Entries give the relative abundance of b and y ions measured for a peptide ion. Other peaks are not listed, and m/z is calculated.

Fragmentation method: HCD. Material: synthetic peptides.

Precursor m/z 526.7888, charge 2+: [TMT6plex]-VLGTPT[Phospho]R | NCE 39
175.119:55 (y1+),329.239:80 (b1+),442.323:35 (b2+),499.344:52 (b3+),600.392:100 (b4+),697.445:2 (b5+)

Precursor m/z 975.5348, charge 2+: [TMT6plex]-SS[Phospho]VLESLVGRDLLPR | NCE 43
175.119:29 (y1+),272.172:39 (y2+),317.202:31 (b1+),385.256:10 (y3+),484.201:3 (b2+),498.340:100 (y4+),563.341:8 (y10++),613.367:18 (y5+),
627.862:2 (y11++),726.868:2 (b11++),733.938:7 (y13++),826.489:6 (y7+),1125.674:5 (y10+)

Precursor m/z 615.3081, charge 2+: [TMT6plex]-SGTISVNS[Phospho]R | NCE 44
175.119:50 (y1+),317.202:29 (b1+),374.224:18 (b2+),475.271:89 (b3+),588.355:71 (b4+),675.387:100 (b5+),774.456:17 (b6+),888.499:14 (b7+)

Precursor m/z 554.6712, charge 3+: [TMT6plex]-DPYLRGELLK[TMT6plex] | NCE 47
345.197:100 (b1+),376.276:43 (y1+),437.753:3 (b5++),442.250:19 (b2+),472.808:2 (y6++),489.360:22 (y2+),529.350:2 (y7++),530.785:6 (b7++),
587.327:4 (b8++),602.444:9 (y3+),605.313:27 (b3+),610.882:2 (y8++),659.408:24 (y9++),718.397:7 (b4+),731.486:2 (y4+),788.508:10 (y5+)

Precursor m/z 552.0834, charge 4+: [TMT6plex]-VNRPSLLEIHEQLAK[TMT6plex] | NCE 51
300.195:6 (b3++),329.239:12 (b1+),348.721:2 (b4++),376.276:47 (y1+),392.237:9 (b5++),443.282:8 (b2+),447.313:50 (y2+),448.779:18 (b6++),
477.782:1 (y6++),505.321:31 (b7++),560.397:18 (y3+),569.843:100 (b8++),599.383:5 (b3+),626.385:11 (b9++),688.456:5 (y4+),694.914:2 (b10++),
783.467:3 (b5+),817.498:3 (y5+),896.552:5 (b6+),954.557:6 (y6+),1009.636:4 (b7+),1067.641:3 (y7+),1138.678:21 (b8+),1251.762:2 (b9+)

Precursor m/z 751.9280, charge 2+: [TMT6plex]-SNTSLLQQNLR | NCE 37
175.119:62 (y1+),288.203:14 (y2+),317.202:29 (b1+),386.227:2 (y6++),402.246:10 (y3+),431.245:21 (b2+),530.305:12 (y4+),532.293:21 (b3+),
619.325:55 (b4+),658.363:17 (y5+),732.409:100 (b5+),771.447:21 (y6+),845.493:62 (b6+),884.531:14 (y7+),971.563:31 (y8+),973.552:33 (b7+),
1072.611:19 (y9+),1101.610:12 (b8+),1186.654:26 (y10+),1215.653:10 (b9+)